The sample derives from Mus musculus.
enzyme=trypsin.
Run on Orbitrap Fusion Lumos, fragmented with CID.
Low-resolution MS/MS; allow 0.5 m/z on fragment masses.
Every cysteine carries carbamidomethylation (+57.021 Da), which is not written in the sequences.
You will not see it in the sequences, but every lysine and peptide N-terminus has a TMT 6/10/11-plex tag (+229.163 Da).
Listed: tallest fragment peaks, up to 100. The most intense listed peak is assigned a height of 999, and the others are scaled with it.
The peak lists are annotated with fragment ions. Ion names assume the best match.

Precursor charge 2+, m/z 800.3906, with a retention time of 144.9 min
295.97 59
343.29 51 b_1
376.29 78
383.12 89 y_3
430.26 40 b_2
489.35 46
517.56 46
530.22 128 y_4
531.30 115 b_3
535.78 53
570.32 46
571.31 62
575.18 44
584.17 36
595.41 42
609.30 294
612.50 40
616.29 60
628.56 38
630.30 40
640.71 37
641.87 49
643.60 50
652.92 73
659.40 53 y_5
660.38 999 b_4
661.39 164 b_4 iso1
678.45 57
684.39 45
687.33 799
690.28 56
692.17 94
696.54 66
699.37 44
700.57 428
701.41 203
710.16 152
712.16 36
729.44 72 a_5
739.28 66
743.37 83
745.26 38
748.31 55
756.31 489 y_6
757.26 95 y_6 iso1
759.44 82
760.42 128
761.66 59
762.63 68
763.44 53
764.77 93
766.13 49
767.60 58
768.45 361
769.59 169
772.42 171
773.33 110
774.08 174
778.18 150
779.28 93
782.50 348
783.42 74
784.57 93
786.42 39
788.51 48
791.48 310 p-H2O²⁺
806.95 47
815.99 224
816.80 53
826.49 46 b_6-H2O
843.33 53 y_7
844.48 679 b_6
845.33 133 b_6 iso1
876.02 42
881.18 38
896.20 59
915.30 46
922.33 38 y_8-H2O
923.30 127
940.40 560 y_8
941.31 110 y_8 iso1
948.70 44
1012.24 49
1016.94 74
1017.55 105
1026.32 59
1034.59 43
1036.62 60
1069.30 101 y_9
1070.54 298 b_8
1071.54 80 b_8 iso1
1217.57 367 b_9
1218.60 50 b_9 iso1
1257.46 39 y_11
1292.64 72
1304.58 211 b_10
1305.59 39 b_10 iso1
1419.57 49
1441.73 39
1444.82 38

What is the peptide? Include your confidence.
LSTEPSPEFSNY (very strong, 99%)

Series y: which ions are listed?
y3, y4, y5, y6, y7, y8, y9 and y11.